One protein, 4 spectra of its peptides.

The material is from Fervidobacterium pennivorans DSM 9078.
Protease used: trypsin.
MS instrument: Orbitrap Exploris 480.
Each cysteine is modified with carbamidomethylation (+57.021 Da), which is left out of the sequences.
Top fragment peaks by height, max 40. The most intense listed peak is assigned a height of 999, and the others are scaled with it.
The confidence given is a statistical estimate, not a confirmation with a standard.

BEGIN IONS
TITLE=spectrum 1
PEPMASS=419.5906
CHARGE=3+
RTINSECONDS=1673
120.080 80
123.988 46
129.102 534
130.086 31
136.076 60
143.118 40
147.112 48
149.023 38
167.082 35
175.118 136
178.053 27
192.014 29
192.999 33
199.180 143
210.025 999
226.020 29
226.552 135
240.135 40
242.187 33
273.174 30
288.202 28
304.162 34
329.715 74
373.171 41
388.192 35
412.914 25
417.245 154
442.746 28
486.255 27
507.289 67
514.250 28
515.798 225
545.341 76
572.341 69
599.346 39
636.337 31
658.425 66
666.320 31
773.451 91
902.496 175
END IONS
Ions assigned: 515.798 (y8++), 902.496 (y7), 417.245 (y3), 199.180 (a2), 175.118 (y1), 773.451 (y6), 545.341 (y4), 329.715 (y5++), 572.341 (y9++), 507.289 (y8-NH3++), 658.425 (y5), 373.171 (int. KED), 599.346 (b5), 304.162 (y2), 273.174 (y4++), 442.746 (y7-H2O++), 486.255 (int. IKED)
Best candidate: IIKEDLKIER
Estimated confidence: near certain, 99%

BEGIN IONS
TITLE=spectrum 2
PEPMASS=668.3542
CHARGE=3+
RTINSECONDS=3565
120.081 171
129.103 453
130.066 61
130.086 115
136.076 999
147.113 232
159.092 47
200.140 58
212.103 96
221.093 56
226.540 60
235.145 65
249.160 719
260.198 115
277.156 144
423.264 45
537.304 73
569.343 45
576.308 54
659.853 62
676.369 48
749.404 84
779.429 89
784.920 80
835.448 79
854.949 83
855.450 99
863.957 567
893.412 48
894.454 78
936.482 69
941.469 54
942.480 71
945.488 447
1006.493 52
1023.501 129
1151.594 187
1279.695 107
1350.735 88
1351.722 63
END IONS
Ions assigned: 136.076 (imm Y), 249.160 (a2), 863.957 (y15++), 129.103 (y1-H2O), 945.488 (y16++), 147.113 (y1), 1151.594 (y9), 120.081 (imm F), 277.156 (b2), 1023.501 (y8), 260.198 (y2), 130.086 (y1-NH3), 1279.695 (y10), 855.450 (y15-NH3++), 779.429 (y6), 1350.735 (y11), 749.404 (y12++), 854.949 (y15-H2O++), 784.920 (y13++), 835.448 (y14++), 894.454 (y7), 537.304 (y4), 936.482 (y16-H2O++), 200.140 (int. AK), 221.093 (int. YG), 576.308 (y9++), 423.264 (y3)
Best candidate: IYGTAFAKKEDLENYLK
Estimated confidence: near certain, 99%

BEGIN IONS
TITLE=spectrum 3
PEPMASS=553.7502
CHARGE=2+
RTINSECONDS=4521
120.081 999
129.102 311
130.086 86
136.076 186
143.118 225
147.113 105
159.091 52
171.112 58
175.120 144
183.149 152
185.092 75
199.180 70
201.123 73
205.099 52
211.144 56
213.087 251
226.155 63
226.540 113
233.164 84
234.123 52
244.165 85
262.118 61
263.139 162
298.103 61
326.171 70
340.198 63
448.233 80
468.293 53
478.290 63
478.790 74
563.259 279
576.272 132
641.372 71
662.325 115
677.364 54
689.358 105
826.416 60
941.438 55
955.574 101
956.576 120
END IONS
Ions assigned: 120.081 (imm F), 563.259 (y4), 175.120 (y1), 662.325 (y5), 448.233 (y3), 298.103 (b3)
Best candidate: [-17.0265]-QGEFVDLCR
Estimated confidence: near certain, 99%

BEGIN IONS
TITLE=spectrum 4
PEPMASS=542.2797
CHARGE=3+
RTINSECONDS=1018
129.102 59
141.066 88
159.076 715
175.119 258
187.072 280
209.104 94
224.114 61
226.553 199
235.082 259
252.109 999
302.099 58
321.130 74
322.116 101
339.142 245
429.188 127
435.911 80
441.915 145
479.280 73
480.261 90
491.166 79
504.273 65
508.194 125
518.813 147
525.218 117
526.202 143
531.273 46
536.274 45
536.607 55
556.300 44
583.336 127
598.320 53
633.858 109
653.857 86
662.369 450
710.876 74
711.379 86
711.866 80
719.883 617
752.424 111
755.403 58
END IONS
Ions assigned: 159.076 (a2), 719.883 (y12++), 662.369 (y11++), 187.072 (b2), 175.119 (y1), 518.813 (y8++), 441.915 (y11+++), 583.336 (y9++), 752.424 (y6), 633.858 (y10++), 480.261 (y12+++), 711.379 (y12-H2O++ iso1), 653.857 (y11-NH3++), 710.876 (y12-H2O++), 755.403 (y13++), 302.099 (b3), 536.607 (parent-NH3+++), 536.274 (parent-H2O+++), 556.300 (y4)
Best candidate: DADGTEKRPVMIHR
Estimated confidence: near certain, 99%

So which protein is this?
Threonine--tRNA ligase (thrS, H9UC13).

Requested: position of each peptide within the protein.
IIKEDLKIER (131-140), QGEFVDLCR (177-185), IYGTAFAKKEDLENYLK (220-236), DADGTEKRPVMIHR (501-514).

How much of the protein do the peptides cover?
Coverage: 50 of 643 residues, 8%.